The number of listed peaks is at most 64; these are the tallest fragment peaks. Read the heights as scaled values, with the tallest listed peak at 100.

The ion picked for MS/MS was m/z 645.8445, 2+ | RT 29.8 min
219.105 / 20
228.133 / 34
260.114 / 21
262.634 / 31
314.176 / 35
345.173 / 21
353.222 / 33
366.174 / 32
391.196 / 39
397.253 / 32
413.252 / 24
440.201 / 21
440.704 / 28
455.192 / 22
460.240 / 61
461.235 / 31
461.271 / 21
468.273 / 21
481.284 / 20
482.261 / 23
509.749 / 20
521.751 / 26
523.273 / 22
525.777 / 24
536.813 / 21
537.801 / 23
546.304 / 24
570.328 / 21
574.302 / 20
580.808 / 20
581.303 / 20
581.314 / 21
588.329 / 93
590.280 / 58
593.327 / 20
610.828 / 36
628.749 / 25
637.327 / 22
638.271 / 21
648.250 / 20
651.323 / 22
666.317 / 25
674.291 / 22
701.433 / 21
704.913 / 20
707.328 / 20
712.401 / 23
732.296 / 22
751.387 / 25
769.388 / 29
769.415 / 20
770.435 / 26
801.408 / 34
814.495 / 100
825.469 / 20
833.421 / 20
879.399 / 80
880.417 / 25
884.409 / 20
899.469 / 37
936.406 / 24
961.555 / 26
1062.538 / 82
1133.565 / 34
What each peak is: 460.240 is y4, 588.329 is y5, 701.433 is y6, 814.495 is y7, 961.555 is y8, 481.284 is y8^2, 590.280 is b5, 345.173 is y3-H2O, 570.328 is y5-H2O, 536.813 is y9-H2O^2, 637.327 is precursor-NH3^2, 468.273 is int(IKPE)
Top hit: AEEFLIKPESK (98%)
Precursor error: -9.5 ppm | Explained intensity: 25% | Protein match: H/ACA ribonucleoprotein complex subunit DKC1 (DKC1, O60832) | Protein's organism: Homo sapiens | Observed mass: 1289.674 Da | Peptide ends: one end was not made by the enzyme | Residues the ladder does not order: A1-E3, P8-K11

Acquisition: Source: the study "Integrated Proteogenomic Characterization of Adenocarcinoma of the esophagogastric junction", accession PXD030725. Material from Homo sapiens was analysed. Sample conditions: material: esophagogastric junction tissue. Proteins were digested with trypsin. Spectra were acquired on autoflex.